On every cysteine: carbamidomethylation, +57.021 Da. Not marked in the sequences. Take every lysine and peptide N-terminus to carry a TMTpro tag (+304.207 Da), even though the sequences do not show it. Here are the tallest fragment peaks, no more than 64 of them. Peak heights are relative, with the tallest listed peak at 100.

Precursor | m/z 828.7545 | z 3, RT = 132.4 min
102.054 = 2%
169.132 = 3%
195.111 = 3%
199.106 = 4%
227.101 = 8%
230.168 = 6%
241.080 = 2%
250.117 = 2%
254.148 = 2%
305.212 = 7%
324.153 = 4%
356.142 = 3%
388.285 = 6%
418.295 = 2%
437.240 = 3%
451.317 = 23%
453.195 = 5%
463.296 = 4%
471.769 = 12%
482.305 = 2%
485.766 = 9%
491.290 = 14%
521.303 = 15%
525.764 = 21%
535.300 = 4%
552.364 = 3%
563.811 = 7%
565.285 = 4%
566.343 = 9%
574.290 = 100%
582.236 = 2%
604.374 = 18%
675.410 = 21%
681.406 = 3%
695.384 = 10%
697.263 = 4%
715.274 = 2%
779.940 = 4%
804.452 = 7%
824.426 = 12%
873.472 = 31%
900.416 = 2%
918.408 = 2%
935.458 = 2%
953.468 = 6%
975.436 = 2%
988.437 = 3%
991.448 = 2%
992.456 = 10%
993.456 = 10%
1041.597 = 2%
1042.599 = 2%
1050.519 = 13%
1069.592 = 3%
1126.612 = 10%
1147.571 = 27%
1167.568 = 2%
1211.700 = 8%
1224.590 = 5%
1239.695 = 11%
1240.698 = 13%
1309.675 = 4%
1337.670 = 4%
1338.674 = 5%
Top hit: WLAES(ph)PVGLPPEEEDK - very strong
Mods: phosphorylation on S5; Precursor mass error: -2.6 ppm; Bonds covered: 13 of 15; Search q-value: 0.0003; Observed mass: 2483.242 Da; Residues the ladder does not order: S5-V7
Annotated peaks: 102.054 [Imm-E], 195.111 [int. PP], 199.106 [int. PE-CO], 227.101 [int. PE], 254.148 [int. PVG], 305.212 [intact tag], 324.153 [int. PPE], 356.142 [int. PEE], 437.240 [int. LPPE], 451.317 [y1], 453.195 [int. PPEE], 463.296 [a1], 491.290 [b1], 525.764 [y6++], 565.285 [y7-H2O++], 566.343 [y2], 574.290 [y7++], 582.236 [int. PPEEE], 604.374 [b2], 675.410 [b3], 695.384 [y3], 697.263 [int. PPEEED], 804.452 [b4], 824.426 [y4], 873.472 [b5-H3PO4], 935.458 [y5-H2O], 953.468 [y5], 1050.519 [y6], 1069.592 [b7-H3PO4], 1126.612 [b8-H3PO4], 1147.571 [y7], 1167.568 [b7], 1224.590 [b8], 1239.695 [b9-H3PO4], 1240.698 [b9-H3PO4 isotope], 1309.675 [a9], 1337.670 [b9], 1338.674 [b9 isotope]

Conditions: Recorded for this sample: fraction: 6. Peptides were produced with trypsin as the protease. The technique used to fragment the peptides was HCD.